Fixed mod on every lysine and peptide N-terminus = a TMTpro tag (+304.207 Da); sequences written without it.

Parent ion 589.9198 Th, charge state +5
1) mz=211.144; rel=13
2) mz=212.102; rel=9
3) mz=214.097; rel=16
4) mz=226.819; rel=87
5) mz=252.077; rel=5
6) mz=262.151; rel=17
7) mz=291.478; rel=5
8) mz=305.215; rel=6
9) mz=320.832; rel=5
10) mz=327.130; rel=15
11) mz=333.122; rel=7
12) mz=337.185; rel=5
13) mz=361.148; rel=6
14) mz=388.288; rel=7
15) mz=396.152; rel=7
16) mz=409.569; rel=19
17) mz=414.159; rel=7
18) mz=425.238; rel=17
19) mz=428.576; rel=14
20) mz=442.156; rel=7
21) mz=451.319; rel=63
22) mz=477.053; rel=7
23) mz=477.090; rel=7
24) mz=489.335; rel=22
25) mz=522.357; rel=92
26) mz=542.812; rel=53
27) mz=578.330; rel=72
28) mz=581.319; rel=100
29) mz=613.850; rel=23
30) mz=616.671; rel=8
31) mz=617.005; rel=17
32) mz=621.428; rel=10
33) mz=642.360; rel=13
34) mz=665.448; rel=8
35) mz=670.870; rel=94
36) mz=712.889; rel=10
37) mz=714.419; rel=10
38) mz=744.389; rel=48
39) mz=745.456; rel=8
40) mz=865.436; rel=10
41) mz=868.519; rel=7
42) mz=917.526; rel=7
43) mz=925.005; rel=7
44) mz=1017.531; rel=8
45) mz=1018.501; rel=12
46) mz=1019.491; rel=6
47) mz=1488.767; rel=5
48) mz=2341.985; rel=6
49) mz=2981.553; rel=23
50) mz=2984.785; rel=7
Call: RGAAPAAGGAAAGGM(ox)PLVDPNDSVAK [0.90]
Elemental formula: C113[13C]14H211N33[15N]4O40S
Calculated mass: 2944.5686 Da
Precursor mass error: -2.0 ppm
Share of listed intensity explained: 53%
Backbone bonds with an ion: 9 of 25
Organism: Bdellovibrio bacteriovorus
Observed mass: 2944.563 Da
Annotation:
451.319 → y1
522.357 → y2
621.428 → y3
542.812 → b10²⁺
578.330 → b11²⁺
613.850 → b12²⁺
642.360 → b13²⁺
670.870 → b14²⁺
744.389 → b15²⁺
211.144 → int. PL
212.102 → int. PN
327.130 → int. DPN
333.122 → int. AGGM(ox)
414.159 → int. PNDS
425.238 → int. PLVD
442.156 → int. DPND
305.215 → whole tag

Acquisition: Sample origin: Bdellovibrio bacteriovorus HD100. Sample details: strain: HD100 and K-12 MG1655; material: cell pellet; genotype: wild type; medium: Ca/HEPES buffer. The proteins underwent trypsin digestion. For these measurements the instrument was Orbitrap Fusion Lumos.